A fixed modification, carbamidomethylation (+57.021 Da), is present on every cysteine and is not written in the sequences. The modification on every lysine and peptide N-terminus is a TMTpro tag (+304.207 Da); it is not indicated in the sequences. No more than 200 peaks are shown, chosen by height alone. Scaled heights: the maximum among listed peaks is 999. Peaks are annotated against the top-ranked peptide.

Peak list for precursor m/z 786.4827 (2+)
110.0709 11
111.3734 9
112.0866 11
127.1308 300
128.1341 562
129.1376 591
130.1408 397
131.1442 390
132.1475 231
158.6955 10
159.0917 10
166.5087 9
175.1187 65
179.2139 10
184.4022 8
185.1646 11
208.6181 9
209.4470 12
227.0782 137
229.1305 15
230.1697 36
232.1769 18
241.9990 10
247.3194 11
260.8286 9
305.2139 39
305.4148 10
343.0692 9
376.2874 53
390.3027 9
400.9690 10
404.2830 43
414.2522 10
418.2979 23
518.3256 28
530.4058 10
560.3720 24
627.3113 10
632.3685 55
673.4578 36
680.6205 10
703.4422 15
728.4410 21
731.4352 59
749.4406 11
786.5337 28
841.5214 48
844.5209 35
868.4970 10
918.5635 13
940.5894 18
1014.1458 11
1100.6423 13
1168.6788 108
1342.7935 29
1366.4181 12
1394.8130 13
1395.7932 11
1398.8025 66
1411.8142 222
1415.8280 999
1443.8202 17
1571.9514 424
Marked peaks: 112.09 immonium R-17; 127.13 reporter; 128.13 reporter; 129.14 reporter; 130.14 reporter; 131.14 reporter; 132.15 reporter; 175.12 y1; 229.13 y2-17; 305.21 intact tag; 376.29 a1; 404.28 b1; 518.33 b2; 632.37 b3; 703.44 a4; 728.44 y7; 731.44 b4; 841.52 y8; 844.52 b5; 940.59 y9; 1100.64 b8; 1168.68 y11; 1571.95 p
Potential peptides: {"VNNVIGQALLAR": "99%"}
Modifications: only the fixed ones
Molecular formula: C63[13C]7H123N19[15N]2O19
Calculated mass: 1570.9480 Da
Precursor error: +1.8 ppm
Intensity explained: 65%
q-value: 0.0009

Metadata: Peptides were produced with trypsin as the protease. Instrument for these spectra: Orbitrap Exploris 480. Charge deconvolution was applied to those fragments whose charge was readable.